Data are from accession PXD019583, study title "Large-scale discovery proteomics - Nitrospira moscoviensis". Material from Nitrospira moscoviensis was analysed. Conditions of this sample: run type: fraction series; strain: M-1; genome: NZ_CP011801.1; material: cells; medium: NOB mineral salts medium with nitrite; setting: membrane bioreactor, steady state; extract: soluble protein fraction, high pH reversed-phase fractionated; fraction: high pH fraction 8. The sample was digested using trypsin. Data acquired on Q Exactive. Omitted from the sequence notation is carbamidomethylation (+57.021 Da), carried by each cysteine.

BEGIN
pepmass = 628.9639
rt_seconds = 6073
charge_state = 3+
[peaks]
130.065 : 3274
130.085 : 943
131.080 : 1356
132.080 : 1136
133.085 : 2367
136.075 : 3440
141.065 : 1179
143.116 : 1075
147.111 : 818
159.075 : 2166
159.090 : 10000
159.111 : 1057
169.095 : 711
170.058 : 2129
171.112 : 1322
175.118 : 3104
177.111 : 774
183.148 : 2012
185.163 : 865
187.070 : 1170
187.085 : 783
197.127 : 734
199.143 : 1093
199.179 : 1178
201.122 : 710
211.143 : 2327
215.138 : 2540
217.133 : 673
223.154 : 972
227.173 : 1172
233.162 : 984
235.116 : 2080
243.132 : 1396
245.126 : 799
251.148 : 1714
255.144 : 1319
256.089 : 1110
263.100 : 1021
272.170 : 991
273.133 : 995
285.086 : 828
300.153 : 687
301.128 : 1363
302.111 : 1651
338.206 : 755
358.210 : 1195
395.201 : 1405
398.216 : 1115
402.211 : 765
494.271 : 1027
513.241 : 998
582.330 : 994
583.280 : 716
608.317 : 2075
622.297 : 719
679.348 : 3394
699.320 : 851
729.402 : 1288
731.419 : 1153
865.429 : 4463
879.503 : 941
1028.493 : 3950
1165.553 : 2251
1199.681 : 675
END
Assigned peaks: y1 +R (175.118); y3 +GY (395.201); y4 +V (494.271); y5 +N (608.317); y6 +A (679.348); y7 +W (865.429); y8 +Y (1028.493); y9 +H (1165.553); y9²⁺ (583.280); b2 +GT (159.075); b2-H2O (141.065); a2 (131.080); internal LH-CO (223.154); internal LH (251.148); internal DF (263.100); internal HY-CO (273.133); internal HY (301.128); internal WD (302.111); internal FLH (398.216); internal DFLH (513.241); Y immonium (136.075); W immonium (159.090)
Sequence: GTWDFLHYWANVGYR [very high, 99%]
Theoretical neutral mass: 1883.8744 Da | Precursor mass error: -2.4 ppm | Explained intensity: 50% | Source protein: Uncharacterized protein (NITMOv2_1266, A0A0K2G9Z6) | Protein's organism: Nitrospira moscoviensis | Measured neutral mass: 1883.870 Da | Stretches of unproven order: G1-T2, W3-L6, G13-Y14